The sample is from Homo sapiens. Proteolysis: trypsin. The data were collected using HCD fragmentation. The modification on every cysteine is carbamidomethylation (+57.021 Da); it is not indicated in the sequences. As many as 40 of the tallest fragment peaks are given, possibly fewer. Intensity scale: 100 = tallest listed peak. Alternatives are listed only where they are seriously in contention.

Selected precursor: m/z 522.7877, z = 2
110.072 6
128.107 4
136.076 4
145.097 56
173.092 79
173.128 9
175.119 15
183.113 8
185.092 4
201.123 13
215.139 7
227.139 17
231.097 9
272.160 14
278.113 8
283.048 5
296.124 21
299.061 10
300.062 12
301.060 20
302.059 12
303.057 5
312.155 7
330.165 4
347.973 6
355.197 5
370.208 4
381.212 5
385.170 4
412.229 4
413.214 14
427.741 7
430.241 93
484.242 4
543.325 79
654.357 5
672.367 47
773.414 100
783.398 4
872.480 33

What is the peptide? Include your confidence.
TAVTELPSAR
ID confidence: 99%
Next best: nothing close

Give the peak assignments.
* 145.097 = a2
* 173.092 = b2
* 173.128 = int(VT-CO)
* 175.119 = y1
* 183.113 = int(VT-H2O)
* 185.092 = int(PS)
* 201.123 = int(VT)
* 231.097 = int(TE)
* 272.160 = b3
* 312.155 = int(VTE-H2O)
* 330.165 = int(VTE)
* 355.197 = b4-H2O
* 412.229 = y4-H2O
* 413.214 = y4-NH3
* 427.741 = y8-H2O++
* 430.241 = y4
* 484.242 = b5-H2O
* 543.325 = y5
* 654.357 = y6-H2O
* 672.367 = y6
* 773.414 = y7
* 872.480 = y8

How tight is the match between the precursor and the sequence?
-0.3 ppm, based on a calculated m/z of 522.7878.